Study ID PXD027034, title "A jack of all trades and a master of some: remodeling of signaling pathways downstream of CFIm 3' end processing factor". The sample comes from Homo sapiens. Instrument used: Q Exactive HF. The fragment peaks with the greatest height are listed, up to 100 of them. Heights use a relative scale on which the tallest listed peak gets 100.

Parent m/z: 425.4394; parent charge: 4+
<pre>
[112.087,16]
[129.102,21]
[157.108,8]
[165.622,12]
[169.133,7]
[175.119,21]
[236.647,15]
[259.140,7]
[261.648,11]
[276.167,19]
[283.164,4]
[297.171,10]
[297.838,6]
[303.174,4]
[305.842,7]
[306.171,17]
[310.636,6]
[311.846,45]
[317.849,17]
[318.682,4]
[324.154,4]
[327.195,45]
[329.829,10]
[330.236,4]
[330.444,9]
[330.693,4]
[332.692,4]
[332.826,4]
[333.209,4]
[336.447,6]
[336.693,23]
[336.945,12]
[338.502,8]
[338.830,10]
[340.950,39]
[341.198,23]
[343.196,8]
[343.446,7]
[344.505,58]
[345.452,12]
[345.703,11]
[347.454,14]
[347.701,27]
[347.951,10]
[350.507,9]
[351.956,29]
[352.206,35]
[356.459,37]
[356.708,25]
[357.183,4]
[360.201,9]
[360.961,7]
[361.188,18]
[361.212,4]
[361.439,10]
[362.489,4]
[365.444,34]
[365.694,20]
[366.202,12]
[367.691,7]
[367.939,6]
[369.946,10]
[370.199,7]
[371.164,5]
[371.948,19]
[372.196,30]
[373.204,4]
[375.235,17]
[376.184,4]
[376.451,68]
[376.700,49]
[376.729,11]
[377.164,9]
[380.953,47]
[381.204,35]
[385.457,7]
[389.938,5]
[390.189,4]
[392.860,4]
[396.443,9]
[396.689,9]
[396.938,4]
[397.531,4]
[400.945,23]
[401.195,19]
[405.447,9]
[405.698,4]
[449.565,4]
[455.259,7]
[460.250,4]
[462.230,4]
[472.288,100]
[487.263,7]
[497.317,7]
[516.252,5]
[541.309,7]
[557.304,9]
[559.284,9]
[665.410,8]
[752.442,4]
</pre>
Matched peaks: -
Proposed peptide: no reliable match
Neutral mass: 1697.728 Da